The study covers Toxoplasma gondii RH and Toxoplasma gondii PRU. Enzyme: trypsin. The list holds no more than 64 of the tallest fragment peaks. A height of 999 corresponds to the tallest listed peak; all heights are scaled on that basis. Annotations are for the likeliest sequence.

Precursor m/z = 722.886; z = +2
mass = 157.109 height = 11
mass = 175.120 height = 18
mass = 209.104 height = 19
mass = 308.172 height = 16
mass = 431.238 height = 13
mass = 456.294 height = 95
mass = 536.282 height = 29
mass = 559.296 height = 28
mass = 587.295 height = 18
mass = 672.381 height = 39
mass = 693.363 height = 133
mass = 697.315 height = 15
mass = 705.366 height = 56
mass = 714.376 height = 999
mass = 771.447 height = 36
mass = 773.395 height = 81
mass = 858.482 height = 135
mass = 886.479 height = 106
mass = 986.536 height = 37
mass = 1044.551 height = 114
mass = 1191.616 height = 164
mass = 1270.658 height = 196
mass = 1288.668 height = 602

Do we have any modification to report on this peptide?
No, there is none to report.

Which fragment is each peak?
175.120  y1+ +R
431.238  y5+
559.296  y6+ +Q
672.381  y7+ +L
771.447  y8+ +V
858.482  y9+ +S
1044.551  y11+ +GE
1191.616  y12+ +F
1288.668  y13+ +P
587.295  b5+
773.395  b7+ +SV
886.479  b8+ +L
536.282  b10++ +QG
1270.658  b13+ +AAG
157.109  y1-H2O+
714.376  p-NH3++

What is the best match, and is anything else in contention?
RPFGESVLQGAAGR - 99%

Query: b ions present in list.
b5, b7, b8, b10 and b13.

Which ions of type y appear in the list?
y1, y5, y6, y7, y8, y9, y11, y12 and y13.

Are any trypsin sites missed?
Zero missed sites.